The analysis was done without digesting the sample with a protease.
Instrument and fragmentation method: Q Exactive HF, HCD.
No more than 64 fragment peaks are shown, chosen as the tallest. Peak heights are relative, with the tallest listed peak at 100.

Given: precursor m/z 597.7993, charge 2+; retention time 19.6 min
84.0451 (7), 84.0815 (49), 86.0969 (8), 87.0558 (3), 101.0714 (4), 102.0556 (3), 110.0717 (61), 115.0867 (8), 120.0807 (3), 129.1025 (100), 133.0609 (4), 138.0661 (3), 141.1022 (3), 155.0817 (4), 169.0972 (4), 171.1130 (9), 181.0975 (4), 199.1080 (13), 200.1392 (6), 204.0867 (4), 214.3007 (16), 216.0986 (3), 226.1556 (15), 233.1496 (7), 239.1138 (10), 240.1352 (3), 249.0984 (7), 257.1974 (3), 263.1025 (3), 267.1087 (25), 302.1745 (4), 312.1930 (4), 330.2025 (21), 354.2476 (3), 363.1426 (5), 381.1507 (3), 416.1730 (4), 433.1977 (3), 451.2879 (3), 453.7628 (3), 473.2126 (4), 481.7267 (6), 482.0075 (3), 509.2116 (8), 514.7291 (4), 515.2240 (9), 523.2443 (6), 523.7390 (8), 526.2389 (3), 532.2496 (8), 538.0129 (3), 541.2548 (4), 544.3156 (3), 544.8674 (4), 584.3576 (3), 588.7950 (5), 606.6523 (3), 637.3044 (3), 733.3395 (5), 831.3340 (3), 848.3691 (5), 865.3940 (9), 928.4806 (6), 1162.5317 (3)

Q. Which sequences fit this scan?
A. HENQKNNPTL
How sure: 99%
Competing matches: n/a

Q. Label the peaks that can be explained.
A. immonium E-H2O 84.0451, immonium K-NH3 84.0815, immonium L/I 86.0969, immonium N 87.0558, immonium Q 101.0714, immonium E 102.0556, immonium H 110.0717, internal PT-CO 171.1130, internal PT-H2O 181.0975, internal PT 199.1080, y2 233.1496, a2 239.1138, b2-H2O 249.0984, b2 267.1087, y3-H2O 312.1930, y3 330.2025, b3-H2O 363.1426, b3 381.1507, b7^2 433.1977, b8-NH3^2 473.2126, b8^2 481.7267, b4 509.2116, b9-H2O^2 523.2443, b9-NH3^2 523.7390, b9^2 532.2496, y5-NH3 541.2548, precursor-H2O^2 588.7950, b5 637.3044, b6-H2O 733.3395, b7-NH3 848.3691, b7 865.3940, y8 928.4806

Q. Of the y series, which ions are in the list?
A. y2, y3 and y8.

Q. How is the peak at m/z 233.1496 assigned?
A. m/z 233.1496: y2, the last 2 residues (TL), charge 1+.